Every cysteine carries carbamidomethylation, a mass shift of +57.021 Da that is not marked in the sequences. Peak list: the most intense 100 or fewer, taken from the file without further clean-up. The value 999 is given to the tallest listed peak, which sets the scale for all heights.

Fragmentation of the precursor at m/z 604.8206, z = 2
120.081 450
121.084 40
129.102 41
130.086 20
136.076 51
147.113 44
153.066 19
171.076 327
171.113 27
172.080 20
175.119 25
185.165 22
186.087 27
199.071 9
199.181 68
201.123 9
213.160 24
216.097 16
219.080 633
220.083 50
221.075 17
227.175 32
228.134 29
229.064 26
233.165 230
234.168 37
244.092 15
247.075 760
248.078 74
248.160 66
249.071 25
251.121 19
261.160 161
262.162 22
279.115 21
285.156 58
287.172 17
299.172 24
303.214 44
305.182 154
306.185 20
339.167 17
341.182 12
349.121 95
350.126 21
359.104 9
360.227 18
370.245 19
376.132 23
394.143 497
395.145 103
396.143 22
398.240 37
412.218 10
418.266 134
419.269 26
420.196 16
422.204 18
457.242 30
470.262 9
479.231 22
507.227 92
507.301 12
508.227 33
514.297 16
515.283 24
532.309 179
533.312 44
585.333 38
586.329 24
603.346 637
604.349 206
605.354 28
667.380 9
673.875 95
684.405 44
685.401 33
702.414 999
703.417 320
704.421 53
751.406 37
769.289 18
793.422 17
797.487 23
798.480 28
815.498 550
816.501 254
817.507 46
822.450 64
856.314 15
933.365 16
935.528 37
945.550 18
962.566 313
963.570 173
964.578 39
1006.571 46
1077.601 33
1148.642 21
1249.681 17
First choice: DMFLVANLGTK
How sure: 99%
Mods: none | Precursor error: -0.4 ppm | Bond coverage: 8 of 10 | Species: Homo sapiens
Labelled peaks: 147.113: y1 | 248.160: y2 | 305.182: y3 | 418.266: y4 | 532.309: y5 | 702.414: y7 | 815.498: y8 | 962.566: y9 | 247.075: b2 | 394.143: b3 | 507.227: b4 | 129.102: y1-H2O | 130.086: y1-NH3 | 287.172: y3-H2O | 514.297: y5-H2O | 515.283: y5-NH3 | 585.333: y6-H2O | 684.405: y7-H2O | 797.487: y8-H2O | 229.064: b2-H2O | 376.132: b3-H2O | 219.080: a2 | 479.231: a4 | 171.113: int(VA) | 185.165: int(LV-CO) | 186.087: int(AN) | 213.160: int(LV) | 228.134: int(NL) | 233.165: int(FL-CO) | 251.121: int(MF-CO) | 261.160: int(FL) | 279.115: int(MF) | 285.156: int(VAN) | 299.172: int(ANL) | 360.227: int(FLV) | 398.240: int(LVAN) | 120.081: imm F | 121.084: imm F isotope | 220.083: a2 isotope | 234.168: int(FL-CO) isotope | 248.078: b2 isotope | 262.162: int(FL) isotope | 306.185: y3 isotope | 395.145: b3 isotope | 419.269: y4 isotope | 508.227: b4 isotope | 533.312: y5 isotope | 703.417: y7 isotope | 704.421: y7 2nd isotope | 816.501: y8 isotope | 817.507: y8 2nd isotope | 963.570: y9 isotope | 964.578: y9 2nd isotope

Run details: The sample was sourced from Homo sapiens. Fragmentation used: HCD.